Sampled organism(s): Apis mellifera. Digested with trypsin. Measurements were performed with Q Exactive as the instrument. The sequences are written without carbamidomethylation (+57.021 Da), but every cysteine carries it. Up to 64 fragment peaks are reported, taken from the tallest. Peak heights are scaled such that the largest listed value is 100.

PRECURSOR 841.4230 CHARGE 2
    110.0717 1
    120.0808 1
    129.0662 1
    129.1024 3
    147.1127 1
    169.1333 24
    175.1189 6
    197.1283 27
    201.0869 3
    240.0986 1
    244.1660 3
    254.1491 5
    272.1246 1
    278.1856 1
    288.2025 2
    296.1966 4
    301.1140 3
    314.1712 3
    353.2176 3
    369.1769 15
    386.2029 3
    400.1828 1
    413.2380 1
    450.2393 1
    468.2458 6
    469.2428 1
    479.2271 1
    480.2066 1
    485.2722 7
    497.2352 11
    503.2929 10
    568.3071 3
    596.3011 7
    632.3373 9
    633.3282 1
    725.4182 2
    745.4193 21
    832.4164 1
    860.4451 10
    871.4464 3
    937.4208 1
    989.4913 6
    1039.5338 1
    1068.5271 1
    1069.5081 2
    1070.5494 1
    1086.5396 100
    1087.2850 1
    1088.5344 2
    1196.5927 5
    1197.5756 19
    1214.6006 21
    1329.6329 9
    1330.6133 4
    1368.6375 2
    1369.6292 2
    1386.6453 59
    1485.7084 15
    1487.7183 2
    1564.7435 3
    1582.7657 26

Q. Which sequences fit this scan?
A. VPVGDQPEDIESQIR
Confidence in the match: 99%
Close rivals: -

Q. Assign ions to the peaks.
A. 1086.5396 (y9+) | 1386.6453 (y12+) | 197.1283 (b2+) | 1582.7657 (y14+) | 169.1333 (a2+) | 1214.6006 (y10+) | 745.4193 (y6+) | 1197.5756 (y10-NH3+) | 1485.7084 (y13+) | 369.1769 (internal PVGD) | 497.2352 (internal PVGDQ) | 503.2929 (y4+) | 860.4451 (y7+) | 1329.6329 (y11+) | 632.3373 (y5+) | 596.3011 (b6+) | 468.2458 (b5+) | 989.4913 (y8+) | 175.1189 (y1+) | 254.1491 (internal PVG) | 1196.5927 (y10-H2O+) | 296.1966 (b3+) | 353.2176 (b4+) | 301.1140 (internal GDQ) | 1564.7435 (y14-H2O+) | 568.3071 (a6+) | 288.2025 (y2+) | 1369.6292 (y12-NH3+) | 1069.5081 (y9-NH3+) | 1368.6375 (y12-H2O+) | 400.1828 (internal VGDQ) | 832.4164 (p-H2O++) | 1068.5271 (y9-H2O+) | 272.1246 (internal VGD) | 937.4208 (b9+) | 450.2393 (b5-H2O+) | 278.1856 (b3-H2O+)

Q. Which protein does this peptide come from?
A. dynamin GTPase (411472, A0A7M7GYX9), residues 153 to 167.